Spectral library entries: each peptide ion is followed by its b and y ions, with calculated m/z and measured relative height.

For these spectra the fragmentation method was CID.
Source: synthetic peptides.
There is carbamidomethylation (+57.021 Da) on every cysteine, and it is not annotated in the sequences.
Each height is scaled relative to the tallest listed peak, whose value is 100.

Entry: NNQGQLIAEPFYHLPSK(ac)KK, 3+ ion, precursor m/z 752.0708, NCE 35
229.093 2 b2+
357.152 6 b3+
414.173 2 b4+
445.313 1 y3+
542.232 3 b5+
629.398 6 y5+
643.866 21 y10++
655.316 5 b6+
708.388 10 y11++
742.482 7 y6+
743.906 37 y12++
768.400 3 b7+
800.448 56 y13++
813.407 3 b14++
839.437 2 b8+
856.990 45 y14++
861.934 2 b15++
879.541 2 y7+
921.020 15 y15++
949.530 100 y16++
968.480 4 b9+
990.502 2 b17++
1013.560 38 y17++
1042.604 2 y8+
1054.550 4 b18++
1286.726 1 y10+

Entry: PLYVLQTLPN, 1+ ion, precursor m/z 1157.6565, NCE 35
343.198 1 y3+
374.207 7 b3+
473.276 10 b4+
572.304 6 y5+
586.360 26 b5+
685.388 6 y6+
714.419 50 b6+
784.456 4 y7+
815.466 32 b7+
928.550 100 b8+
1025.603 22 b9+

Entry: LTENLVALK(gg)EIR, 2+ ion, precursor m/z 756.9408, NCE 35
288.203 9 y2+
344.182 1 b3+
417.246 23 y3+
422.256 2 y6++
458.225 11 b4+
471.790 5 y7++
528.332 3 y8++
548.822 1 b9++
571.309 21 b5+
585.354 7 y9++
613.343 2 b10++
649.875 22 y10++
659.383 51 y4+
669.885 6 b11++
670.377 22 b6+
700.399 43 y11++
741.414 19 b7+
772.468 41 y5+
843.505 100 y6+
854.498 10 b8+
942.573 70 y7+
1055.657 8 y8+
1096.636 16 b9+
1169.700 7 y9+
1225.679 8 b10+
1298.743 3 y10+
1338.763 13 b11+

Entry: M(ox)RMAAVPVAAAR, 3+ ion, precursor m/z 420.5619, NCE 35
289.133 2 b5++
292.679 100 y6++
317.193 3 y3+
338.667 33 b6++
342.214 3 y7++
387.193 6 b7++
388.230 9 y4+
436.728 7 b8++
472.246 4 b9++
487.299 3 y5+
507.765 2 b10++
577.258 4 b5+
584.352 27 y6+
676.327 39 b6+

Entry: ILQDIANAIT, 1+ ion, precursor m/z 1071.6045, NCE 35
470.261 2 b4+
583.345 5 b5+
654.382 7 b6+
768.425 6 b7+
839.462 68 b8+
952.546 100 b9+

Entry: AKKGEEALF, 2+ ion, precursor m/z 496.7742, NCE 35
166.086 21 y1+
200.139 8 b2+
257.653 1 b5++
279.170 18 y2+
322.174 2 b6++
328.234 4 b3+
350.207 3 y3+
357.693 5 b7++
385.256 2 b4+
397.208 2 y7++
414.235 100 b8++
461.256 6 y8++
479.250 11 y4+
514.298 10 b5+
608.293 2 y5+
643.341 16 b6+
665.314 2 y6+
714.378 31 b7+
793.409 18 y7+
827.462 36 b8+